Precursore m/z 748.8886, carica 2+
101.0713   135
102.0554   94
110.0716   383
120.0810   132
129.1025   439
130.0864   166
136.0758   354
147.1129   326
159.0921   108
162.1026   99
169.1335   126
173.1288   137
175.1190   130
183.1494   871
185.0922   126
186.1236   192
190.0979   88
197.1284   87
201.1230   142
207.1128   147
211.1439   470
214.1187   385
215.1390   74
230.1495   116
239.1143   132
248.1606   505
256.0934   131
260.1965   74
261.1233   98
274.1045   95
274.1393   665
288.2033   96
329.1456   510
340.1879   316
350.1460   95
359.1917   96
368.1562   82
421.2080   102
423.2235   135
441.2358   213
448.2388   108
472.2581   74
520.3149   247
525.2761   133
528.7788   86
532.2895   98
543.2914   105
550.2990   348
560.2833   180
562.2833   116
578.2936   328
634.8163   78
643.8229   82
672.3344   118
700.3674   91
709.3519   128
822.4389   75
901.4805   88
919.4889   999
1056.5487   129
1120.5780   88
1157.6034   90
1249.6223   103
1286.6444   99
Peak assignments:
y1 +K: 147.11
y2 +T: 248.16
y4 +AE: 448.24
y5 +N: 562.28
y6 +F: 709.35
y7 +L: 822.44
y8 +P: 919.49
y9 +H: 1056.55
y9++: 528.78
y10 +T: 1157.60
y11 +E: 1286.64
y11++: 643.82
y12++ +I: 700.37
b2 +PI: 211.14
b3 +E: 340.19
b4 +T: 441.24
b5 +H: 578.29
b9++: 525.28
b10 +A: 1120.58
b11 +E: 1249.62
y1-H2O: 129.10
y1-NH3: 130.09
y2-H2O: 230.15
y3-H2O: 359.19
y8-H2O: 901.48
y11-H2O++: 634.82
b4-H2O: 423.22
b5-H2O: 560.28
a2: 183.15
a5: 550.30
int. TH: 239.11
int. ETH-H2O: 350.15
int. ETH: 368.16
int. PLFN: 472.26
int. PLFNA: 543.29
int. PLFNAE: 672.33
imm. E: 102.06
imm. H: 110.07
imm. F: 120.08
Likeliest peptide: PIETHPLFNAETK (prob. 0.99)
Formula: C68H105N17O21
Precursor error: -3.0 ppm
Share of listed intensity explained: 65%
Cleavages seen: 12 of 12
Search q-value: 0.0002
Protein's organism: Saccharomyces cerevisiae
Peptide ends: one end was not made by the enzyme
Residues whose order the peaks leave open: none

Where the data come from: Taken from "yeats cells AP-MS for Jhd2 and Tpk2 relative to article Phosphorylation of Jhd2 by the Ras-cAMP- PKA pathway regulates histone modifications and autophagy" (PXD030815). In terms of species, the sample is from Saccharomyces cerevisiae. Conditions of this sample: material: affinity-purified protein complexes from cell lysate; medium: YPD rich medium; time: grown to OD600 1.0; extract: anti-FLAG or IgG bead affinity purification, on-bead trypsin digest. Digestion was done with trypsin. How were the spectra acquired? On Q Exactive HF, using HCD.